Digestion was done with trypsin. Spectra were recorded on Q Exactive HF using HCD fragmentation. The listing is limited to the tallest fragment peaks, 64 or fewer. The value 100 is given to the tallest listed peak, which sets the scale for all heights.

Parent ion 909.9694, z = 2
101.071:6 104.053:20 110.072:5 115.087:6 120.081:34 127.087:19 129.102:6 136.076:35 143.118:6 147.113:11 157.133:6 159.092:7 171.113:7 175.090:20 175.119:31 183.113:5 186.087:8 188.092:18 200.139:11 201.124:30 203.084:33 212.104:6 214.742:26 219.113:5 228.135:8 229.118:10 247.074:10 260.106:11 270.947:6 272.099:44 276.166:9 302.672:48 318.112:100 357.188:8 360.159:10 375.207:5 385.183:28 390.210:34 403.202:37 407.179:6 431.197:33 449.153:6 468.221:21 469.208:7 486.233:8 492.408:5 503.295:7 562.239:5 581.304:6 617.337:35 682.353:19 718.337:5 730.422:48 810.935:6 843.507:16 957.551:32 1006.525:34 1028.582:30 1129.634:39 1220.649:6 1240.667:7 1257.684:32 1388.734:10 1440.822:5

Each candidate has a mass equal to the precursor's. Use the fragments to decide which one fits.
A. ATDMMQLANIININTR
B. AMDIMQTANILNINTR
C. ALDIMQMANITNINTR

Result: B, AMDIMQTANILNINTR. Series b and y, matched ions: 9 for A, 16 for B and 5 for C.

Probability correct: 99%
Assignments:
b3 318.112
y6 730.422
y10 1129.634
a4 403.202
y5 617.337
y3 390.210
b2 203.084
b4 431.197
y11 1257.684
y8 957.551
y1 175.119
y9 1028.582
int(DI-CO) 201.124
Imm-M 104.053
a2 175.090
y7 843.507
int(NI-CO) 200.139
int(MQ) 260.106
y12 1388.734
int(DI) 229.118
int(MD) 247.074
int(MDI) 360.159
y2 276.166
int(AN) 186.087
int(NI) 228.135
y4 503.295
y11-NH3 1240.667
Imm-Q 101.071
b5 562.239